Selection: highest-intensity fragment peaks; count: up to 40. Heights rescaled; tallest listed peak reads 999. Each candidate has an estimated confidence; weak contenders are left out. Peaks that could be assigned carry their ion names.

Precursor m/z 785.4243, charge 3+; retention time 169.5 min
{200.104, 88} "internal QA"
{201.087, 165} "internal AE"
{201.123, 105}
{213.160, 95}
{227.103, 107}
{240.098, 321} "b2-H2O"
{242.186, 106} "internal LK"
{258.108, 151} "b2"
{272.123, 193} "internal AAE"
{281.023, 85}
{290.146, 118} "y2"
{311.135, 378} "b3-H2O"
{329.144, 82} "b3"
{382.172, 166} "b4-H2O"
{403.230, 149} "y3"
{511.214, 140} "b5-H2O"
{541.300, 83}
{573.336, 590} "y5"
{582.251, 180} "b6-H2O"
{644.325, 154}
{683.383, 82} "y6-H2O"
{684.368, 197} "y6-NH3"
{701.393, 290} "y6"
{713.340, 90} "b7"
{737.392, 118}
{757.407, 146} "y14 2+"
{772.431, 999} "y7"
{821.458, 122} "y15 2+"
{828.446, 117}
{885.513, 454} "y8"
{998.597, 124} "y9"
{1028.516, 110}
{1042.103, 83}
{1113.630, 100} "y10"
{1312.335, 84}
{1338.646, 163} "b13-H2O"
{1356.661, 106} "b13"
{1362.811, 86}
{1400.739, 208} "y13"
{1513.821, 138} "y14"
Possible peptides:
1. EQAAEALKLTADDLLAQGIIDR [99%]
Mods: none
Elemental formula: C101H172N28O36
Calculated monoisotopic mass: 2353.2489 Da
Precursor error: +0.9 ppm
Explained intensity: 83%
Cleavages seen: 13 of 21
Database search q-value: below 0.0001
Measured neutral mass: 2353.251 Da

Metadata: Material from Chlorobaculum tepidum TLS was analysed. Sample details: material: whole cell lysate; time: 40 hours post incubation. Digestion was done with trypsin. Fragmentation was carried out by HCD.